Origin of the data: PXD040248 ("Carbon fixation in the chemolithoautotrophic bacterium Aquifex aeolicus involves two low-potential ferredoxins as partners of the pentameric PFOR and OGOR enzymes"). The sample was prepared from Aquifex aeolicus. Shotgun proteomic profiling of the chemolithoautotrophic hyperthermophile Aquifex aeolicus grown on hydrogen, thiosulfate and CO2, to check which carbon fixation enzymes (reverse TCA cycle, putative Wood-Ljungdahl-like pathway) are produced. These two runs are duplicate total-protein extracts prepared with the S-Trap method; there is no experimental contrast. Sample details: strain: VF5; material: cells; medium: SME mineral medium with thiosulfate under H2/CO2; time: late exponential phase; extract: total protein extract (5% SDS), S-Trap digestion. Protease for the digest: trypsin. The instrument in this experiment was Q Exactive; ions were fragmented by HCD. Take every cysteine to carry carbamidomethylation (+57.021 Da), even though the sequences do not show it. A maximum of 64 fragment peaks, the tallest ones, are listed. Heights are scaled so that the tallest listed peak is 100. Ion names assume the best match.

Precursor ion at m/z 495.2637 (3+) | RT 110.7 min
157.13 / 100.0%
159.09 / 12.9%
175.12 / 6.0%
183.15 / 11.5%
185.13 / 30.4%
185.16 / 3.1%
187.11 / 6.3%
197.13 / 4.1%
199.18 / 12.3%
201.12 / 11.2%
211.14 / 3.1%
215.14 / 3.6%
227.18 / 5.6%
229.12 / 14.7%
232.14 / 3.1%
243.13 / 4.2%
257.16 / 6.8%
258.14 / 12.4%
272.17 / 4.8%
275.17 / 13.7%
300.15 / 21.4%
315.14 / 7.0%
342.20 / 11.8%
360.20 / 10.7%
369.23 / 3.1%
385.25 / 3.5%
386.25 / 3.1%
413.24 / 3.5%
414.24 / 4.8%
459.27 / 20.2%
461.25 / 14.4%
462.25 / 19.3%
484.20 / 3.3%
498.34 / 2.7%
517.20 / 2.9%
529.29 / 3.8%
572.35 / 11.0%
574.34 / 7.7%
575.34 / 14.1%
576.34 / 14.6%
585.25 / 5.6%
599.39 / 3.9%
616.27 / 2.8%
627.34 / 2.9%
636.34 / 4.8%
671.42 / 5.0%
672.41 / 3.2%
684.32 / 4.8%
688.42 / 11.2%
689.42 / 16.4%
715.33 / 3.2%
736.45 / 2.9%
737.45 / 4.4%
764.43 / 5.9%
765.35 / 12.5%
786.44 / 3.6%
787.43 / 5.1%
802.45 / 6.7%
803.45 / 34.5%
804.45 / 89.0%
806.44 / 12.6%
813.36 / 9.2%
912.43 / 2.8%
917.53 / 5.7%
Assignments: y1 = 175.12 | y2 = 232.14 | y3 = 360.20 | y4 = 459.27 | y5 = 572.35 | y6 = 671.42 | b5 = 585.25 | b6 = 684.32 | b7 = 813.36 | b8 = 912.43
Call: TPQEEVEVLVQGR
Confidence: probable
Error: +1.0 ppm
Intensity explained: 11%
Protein: Flagellar motor switch protein FliM (aq_1238, O67283)
Neutral mass: 1482.769 Da
Likely co-fragmented peptide: ALDLLWQK [z=2] - b2 = 185.13 | y2 = 275.17 | b3 = 300.15 | y3 = 461.25 | y4 = 574.34 | y6 = 802.45